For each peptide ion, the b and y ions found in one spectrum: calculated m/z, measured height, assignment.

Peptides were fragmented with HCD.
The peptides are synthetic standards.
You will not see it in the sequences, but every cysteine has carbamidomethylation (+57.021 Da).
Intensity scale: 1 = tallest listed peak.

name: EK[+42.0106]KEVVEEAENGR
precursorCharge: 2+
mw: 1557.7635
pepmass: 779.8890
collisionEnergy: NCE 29
mz: [175.12,232.14,300.16,346.18,428.25,475.23,546.26,557.29,630.31,656.36,675.31,715.37,755.43,804.35,884.47,903.42,1002.49,1131.53,1259.62]
intensity: [0.03,0.02,0.31,0.10,0.05,0.05,0.23,0.25,0.61,0.16,0.26,0.39,0.06,0.64,0.03,1.00,0.73,0.99,0.54]
ion: ["y1","y2","b2","y3","b3","y4","y5","b4","y11²⁺","b5","y6","y12²⁺","b6","y7","b7","y8","y9","y10","y11"]

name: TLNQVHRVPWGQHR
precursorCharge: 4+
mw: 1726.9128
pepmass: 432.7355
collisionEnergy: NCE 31
mz: [156.59,175.12,215.14,249.13,312.18,342.17,390.70,391.54,411.23,424.57,425.24,440.24,467.25,474.77,497.26,505.27,518.28,542.96,556.31,586.81,636.35,683.34,700.38,757.40,780.39,879.46]
intensity: [0.01,0.27,0.16,0.02,0.09,0.07,0.18,0.10,0.02,0.05,0.03,0.08,0.04,0.02,0.32,0.34,0.26,0.11,0.03,1.00,0.79,0.15,0.20,0.12,0.30,0.06]
ion: ["y2²⁺","y1","b2","y4²⁺","y2","y5²⁺","y6²⁺","y9³⁺","b10³⁺","y10³⁺","b7²⁺","y3","y11³⁺","b8²⁺","y4","y12³⁺","y8²⁺","y13³⁺","b5","y9²⁺","y10²⁺","y5","y11²⁺","y12²⁺","y6","y7"]

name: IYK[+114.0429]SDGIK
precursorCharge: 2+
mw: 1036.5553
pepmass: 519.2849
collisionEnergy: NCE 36
mz: [147.11,260.20,277.15,317.22,432.25,462.74,519.28,761.42,778.37,924.48]
intensity: [0.42,0.09,0.08,0.39,0.17,0.22,0.81,1.00,0.17,0.99]
ion: ["y1","y2","b2","y3","y4","y7²⁺","y5","y6","b6","y7"]